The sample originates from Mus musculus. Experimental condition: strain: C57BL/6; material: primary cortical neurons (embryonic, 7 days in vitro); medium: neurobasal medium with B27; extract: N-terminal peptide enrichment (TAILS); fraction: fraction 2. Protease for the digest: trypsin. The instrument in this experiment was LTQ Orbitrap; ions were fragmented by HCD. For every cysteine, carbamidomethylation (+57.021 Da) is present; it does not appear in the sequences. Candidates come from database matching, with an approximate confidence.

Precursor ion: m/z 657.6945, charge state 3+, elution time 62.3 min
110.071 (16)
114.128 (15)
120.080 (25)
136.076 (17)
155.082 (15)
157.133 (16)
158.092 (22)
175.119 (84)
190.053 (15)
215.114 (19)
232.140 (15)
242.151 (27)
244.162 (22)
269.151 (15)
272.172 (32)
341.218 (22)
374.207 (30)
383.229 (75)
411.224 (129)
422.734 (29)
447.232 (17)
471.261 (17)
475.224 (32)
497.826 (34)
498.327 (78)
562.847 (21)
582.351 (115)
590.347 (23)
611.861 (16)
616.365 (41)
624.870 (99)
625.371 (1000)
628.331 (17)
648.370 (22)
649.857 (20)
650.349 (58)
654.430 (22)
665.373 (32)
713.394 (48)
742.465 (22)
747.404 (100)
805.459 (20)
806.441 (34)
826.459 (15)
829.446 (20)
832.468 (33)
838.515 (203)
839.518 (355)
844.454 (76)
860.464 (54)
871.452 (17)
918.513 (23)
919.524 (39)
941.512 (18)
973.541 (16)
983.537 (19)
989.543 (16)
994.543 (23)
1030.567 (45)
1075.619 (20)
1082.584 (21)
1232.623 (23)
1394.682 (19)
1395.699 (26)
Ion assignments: 650.349 (y6), 747.404 (y7 +P), 374.207 (y7²⁺), 844.454 (y8 +P), 422.734 (y8²⁺), 941.512 (y9 +P), 471.261 (y9²⁺), 713.394 (b8), 860.464 (b9 +F), 973.541 (b10 +L), 1030.567 (b11 +G), 826.459 (y8-H2O), 383.229 (b4-NH3), 832.468 (a9), 120.080 (imm. F)
Likeliest peptide: AATK(me2)QAGGFLGPPPPSGK(me2)FS (prob. 35%); else other (prob. 65%)
Neutral mass: 1970.062 Da